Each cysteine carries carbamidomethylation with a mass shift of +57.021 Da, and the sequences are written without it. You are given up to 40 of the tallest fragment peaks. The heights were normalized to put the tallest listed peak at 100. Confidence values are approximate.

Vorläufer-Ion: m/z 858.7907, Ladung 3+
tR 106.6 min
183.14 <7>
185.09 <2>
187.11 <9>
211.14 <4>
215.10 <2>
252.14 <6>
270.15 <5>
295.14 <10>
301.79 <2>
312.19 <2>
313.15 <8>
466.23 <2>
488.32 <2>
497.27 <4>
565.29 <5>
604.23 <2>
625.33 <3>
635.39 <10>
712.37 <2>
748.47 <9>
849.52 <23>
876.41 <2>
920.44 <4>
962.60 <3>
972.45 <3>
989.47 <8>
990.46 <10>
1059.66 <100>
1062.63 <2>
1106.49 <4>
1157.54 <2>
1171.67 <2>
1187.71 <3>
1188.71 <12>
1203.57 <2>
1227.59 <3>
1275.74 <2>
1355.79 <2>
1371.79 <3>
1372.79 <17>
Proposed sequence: DVPATVQQSYNPSQPITLFSLLR
Match probability: 90%
Modified residues: none | Share of listed intensity explained: 72% | Backbone bonds with an ion: 9 of 22 | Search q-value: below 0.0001 | Source protein: Bms1-type G domain-containing protein (SMACR_06223, A0A8S8ZRF2) | Location: 563-585 | Neutral mass: 2573.350 Da | Residues whose order the peaks leave open: D1-V2, P3-N11, P12-S13, S20-R23
Annotated peaks:
185.09 → int. PS
187.11 → a2
211.14 → int. PI
215.10 → b2
252.14 → int. PAT-H2O
270.15 → int. PAT
295.14 → int. PSQ-H2O
312.19 → int. PIT
313.15 → int. PSQ
466.23 → b5-H2O
488.32 → y4
497.27 → int. PATVQ
565.29 → b6-H2O
625.33 → int. PATVQQ
635.39 → y5
748.47 → y6
849.52 → y7
962.60 → y8
1059.66 → y9
1187.71 → y10
1203.57 → b11
1371.79 → y12

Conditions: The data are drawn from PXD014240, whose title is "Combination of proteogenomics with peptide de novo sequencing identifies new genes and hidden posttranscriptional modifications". The sample was taken from Sordaria macrospora. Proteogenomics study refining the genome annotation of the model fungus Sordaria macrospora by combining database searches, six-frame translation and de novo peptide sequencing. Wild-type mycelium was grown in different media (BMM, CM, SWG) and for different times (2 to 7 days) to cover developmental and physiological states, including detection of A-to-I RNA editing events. Conditions of this sample: strain: R19027 (wild type); genotype: wild type; genome: PRJNA391581; material: mycelium; time: 7 days; medium: BMM liquid medium; method: trypsin digestion, pH 8. Peptides were produced with trypsin as the protease.